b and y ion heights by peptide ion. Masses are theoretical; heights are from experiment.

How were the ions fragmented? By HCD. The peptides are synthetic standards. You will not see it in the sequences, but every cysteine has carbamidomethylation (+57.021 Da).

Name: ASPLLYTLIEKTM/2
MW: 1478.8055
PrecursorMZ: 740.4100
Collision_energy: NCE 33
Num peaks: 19
150.058 33 y1
159.076 24 b2
251.106 53 y2
256.129 26 b3
369.213 71 b4
379.201 83 y3
482.297 43 b5
508.244 62 y4
621.328 52 y5
645.361 14 b6
661.375 48 y11++
734.412 38 y6
746.408 8 b7
835.459 57 y7
859.492 8 b8
998.523 100 y8
1111.607 63 y9
1224.691 16 y10
1321.744 15 y11

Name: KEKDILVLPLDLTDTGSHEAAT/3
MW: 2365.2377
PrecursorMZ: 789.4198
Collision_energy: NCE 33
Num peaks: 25
120.066 25 y1
191.103 13 y2
258.145 8 b2
364.221 11 b6++
386.240 6 b3
413.755 8 b7++
470.297 13 b8++
501.267 7 b4
518.824 12 b9++
528.241 16 y5
614.351 23 b5
632.879 17 b11++
672.295 11 y7
714.336 13 y14++
727.435 48 b6
770.878 6 y15++
773.342 18 y8
826.503 76 b7
888.369 27 y9
939.587 100 b8
989.417 36 y10
1102.501 10 y11
1217.528 15 y12
1330.612 6 y13
1427.665 10 y14

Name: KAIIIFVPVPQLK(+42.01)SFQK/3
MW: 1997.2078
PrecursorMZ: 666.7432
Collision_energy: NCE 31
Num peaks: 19
147.113 6 y1
275.171 3 y2
313.223 2 b3
343.734 1 b6++
393.268 5 b7++
422.240 4 y3
426.307 5 b4
441.794 2 b8++
509.290 100 y8++
539.392 11 b5
679.377 15 y5
686.460 31 b6
785.528 79 b7
792.461 24 y6
882.581 6 b8
920.520 10 y7
981.650 20 b9
1017.573 78 y8
1213.694 7 y10

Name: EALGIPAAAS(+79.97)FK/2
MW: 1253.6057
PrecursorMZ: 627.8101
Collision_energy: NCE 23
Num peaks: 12
147.113 4 y1
201.087 7 b2
314.171 4 b3
371.193 17 b4
386.175 4 y7++
484.277 21 b5
527.770 6 y10++
603.254 1 y5
771.344 100 y7
884.428 3 y8
941.449 15 y9
1054.533 4 y10

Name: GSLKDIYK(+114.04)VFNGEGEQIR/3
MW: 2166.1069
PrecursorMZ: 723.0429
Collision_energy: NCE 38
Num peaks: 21
145.061 5 b2
175.119 36 y1
258.145 5 b3
288.203 9 y2
386.240 5 b4
416.262 26 y3
501.267 42 b5
510.280 4 b8++
545.304 8 y4
602.326 82 y5
614.351 42 b6
633.348 3 b10++
731.368 22 y6
777.414 34 b7
788.390 100 y7
902.433 88 y8
1019.552 10 b8
1049.501 84 y9
1118.620 3 b9
1148.569 29 y10
1390.707 3 y11

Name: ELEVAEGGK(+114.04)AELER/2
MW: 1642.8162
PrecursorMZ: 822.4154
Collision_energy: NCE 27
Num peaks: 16
175.119 9 y1
243.134 19 b2
372.177 51 b3
471.245 10 b4
542.282 10 b5
546.288 10 y4
587.297 17 y10++
617.325 22 y5
636.831 25 y11++
701.352 28 y12++
916.485 26 y7
973.506 88 y8
1102.549 77 y9
1173.586 100 y10
1272.654 27 y11
1401.697 15 y12

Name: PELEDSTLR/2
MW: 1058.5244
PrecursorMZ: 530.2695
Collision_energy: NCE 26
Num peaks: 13
175.119 4 y1
227.103 65 b2
288.203 1 y2
340.187 17 b3
389.251 2 y3
417.222 1 y7++
469.229 7 b4
476.283 17 y4
584.256 8 b5
591.310 22 y5
720.352 37 y6
833.436 100 y7
962.479 36 y8

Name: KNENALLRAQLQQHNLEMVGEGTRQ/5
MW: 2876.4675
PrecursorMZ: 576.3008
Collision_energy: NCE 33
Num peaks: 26
147.076 12 y1
231.127 2 y4++
303.178 3 y2
324.159 3 y6++
372.188 1 b3
404.225 4 y3
461.247 47 y4
548.969 7 b14+++
557.268 1 b5
569.820 2 b10++
586.983 43 b15+++
590.289 13 y5
624.678 29 b16+++
626.362 2 b11++
647.311 58 y6
667.692 100 b17+++
690.391 2 b12++
711.372 16 b18+++
746.379 5 y7
754.421 5 b13++
763.402 2 b20+++
822.950 4 b14++
879.972 3 b15++
936.514 1 b16++
1001.035 3 b17++
1066.555 1 b18++

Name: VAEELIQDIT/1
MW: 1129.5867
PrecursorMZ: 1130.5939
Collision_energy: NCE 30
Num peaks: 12
120.066 1 y1
171.113 14 b2
233.150 3 y2
300.155 21 b3
429.198 50 b4
476.235 6 y4
542.282 100 b5
589.319 2 y5
655.366 33 b6
783.425 8 b7
898.452 23 b8
1011.536 2 b9

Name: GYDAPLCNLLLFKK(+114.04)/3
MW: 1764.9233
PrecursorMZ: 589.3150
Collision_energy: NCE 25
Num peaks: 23
221.092 16 b2
261.156 7 y1
325.205 2 y4++
336.119 35 b3
381.747 2 y5++
389.251 9 y2
407.156 13 b4
536.319 19 y3
575.326 3 y8++
617.293 1 b6
631.868 2 y9++
649.403 30 y4
680.394 100 y10++
715.913 23 y11++
762.487 20 y5
773.427 26 y12++
777.324 1 b7
875.571 3 y6
891.367 6 b8
989.614 3 y7
1004.451 6 b9
1117.535 2 b10
1149.645 4 y8

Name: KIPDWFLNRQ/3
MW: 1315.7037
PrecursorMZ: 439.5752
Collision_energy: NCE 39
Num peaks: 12
147.076 8 y1
242.186 10 b2
265.656 2 y4++
303.178 9 y2
394.211 1 b6++
417.220 77 y3
454.266 8 b4
530.305 100 y4
640.345 3 b5
677.373 18 y5
863.452 1 y6
978.479 1 y7

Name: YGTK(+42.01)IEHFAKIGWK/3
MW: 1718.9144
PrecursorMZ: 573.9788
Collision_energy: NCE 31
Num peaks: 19
147.113 15 y1
221.092 12 b2
322.140 2 b3
333.192 4 y2
390.214 12 y3
493.782 16 y8++
503.298 4 y4
558.303 7 y9++
614.846 21 y10++
631.393 3 y5
699.898 29 y11++
702.430 15 y6
734.372 4 b6
750.422 45 y12++
778.933 100 y13++
849.498 19 y7
986.557 11 y8
1115.600 10 y9
1228.684 8 y10

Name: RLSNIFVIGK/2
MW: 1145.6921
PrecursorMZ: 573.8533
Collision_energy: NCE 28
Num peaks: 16
147.113 18 y1
204.134 73 y2
292.679 2 b5++
317.218 45 y3
366.214 18 b6++
415.748 14 b7++
471.267 3 b4
472.290 1 b8++
500.801 1 b9++
563.355 4 y5
584.352 29 b5
731.420 48 b6
830.488 100 b7
943.572 70 b8
990.598 2 y9
1000.594 27 b9

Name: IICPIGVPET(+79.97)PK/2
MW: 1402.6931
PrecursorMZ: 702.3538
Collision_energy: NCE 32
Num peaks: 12
147.113 9 y1
227.175 47 b2
244.166 20 y2
387.206 40 b3
509.254 18 y9++
589.270 37 y10++
651.275 100 y5
750.343 9 y6
807.365 56 y7
850.486 10 b8
1017.502 85 y9
1177.532 8 y10